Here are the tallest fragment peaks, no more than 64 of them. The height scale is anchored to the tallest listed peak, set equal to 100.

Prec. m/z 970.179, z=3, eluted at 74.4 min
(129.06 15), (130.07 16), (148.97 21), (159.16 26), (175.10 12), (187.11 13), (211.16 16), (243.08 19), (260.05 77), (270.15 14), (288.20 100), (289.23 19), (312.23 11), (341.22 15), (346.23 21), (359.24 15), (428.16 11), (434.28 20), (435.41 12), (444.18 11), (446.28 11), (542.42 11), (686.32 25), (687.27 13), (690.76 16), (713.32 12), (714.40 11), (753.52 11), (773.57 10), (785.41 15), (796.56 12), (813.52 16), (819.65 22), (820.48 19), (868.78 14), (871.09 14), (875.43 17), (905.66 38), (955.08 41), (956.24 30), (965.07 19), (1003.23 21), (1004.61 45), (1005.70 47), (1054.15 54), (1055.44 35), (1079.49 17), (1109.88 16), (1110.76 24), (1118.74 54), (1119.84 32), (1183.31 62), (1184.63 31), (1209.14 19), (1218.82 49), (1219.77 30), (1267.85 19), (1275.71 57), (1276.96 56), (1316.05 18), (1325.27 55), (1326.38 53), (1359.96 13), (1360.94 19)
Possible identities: {"MQVNAEEVVVGDLVEIKGGDRVPADLR": "confident, 99%"}
Modifications: none; Molecular formula: C124H210N36O42S; Calculated monoisotopic mass: 2907.5124 Da; Matched intensity: 48%; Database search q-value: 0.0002; Taxon: Mus musculus; Neutral mass: 2907.515 Da
Fragment matches:
m/z 175.10: y1+
m/z 288.20: y2+
m/z 1055.44: y10+
m/z 713.32: y13++
m/z 819.65: y15++
m/z 905.66: y17++
m/z 955.08: y18++
m/z 1004.61: y19++
m/z 1054.15: y20++
m/z 1118.74: y21++
m/z 1183.31: y22++
m/z 1218.82: y23++
m/z 1275.71: y24++
m/z 1325.27: y25++
m/z 260.05: b2+
m/z 359.24: b3+
m/z 270.15: y2-H2O+
m/z 243.08: b2-NH3+
m/z 341.22: b3-H2O+
m/z 1209.14: b23-H2O++

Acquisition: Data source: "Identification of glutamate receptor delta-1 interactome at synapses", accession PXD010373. Sample: Mus musculus. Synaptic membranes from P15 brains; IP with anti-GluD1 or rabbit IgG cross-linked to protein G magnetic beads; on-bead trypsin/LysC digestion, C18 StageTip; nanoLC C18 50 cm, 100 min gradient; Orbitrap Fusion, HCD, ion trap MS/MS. Sample conditions: strain: Swiss; material: brain synaptic membrane fraction; time: postnatal day 15; extract: immunoprecipitation, on-bead tryptic digest. Digestion protease: trypsin. Fragmentation was carried out by HCD, with Orbitrap Fusion Lumos as the instrument. The fragment scans are low resolution (about ±0.5 m/z).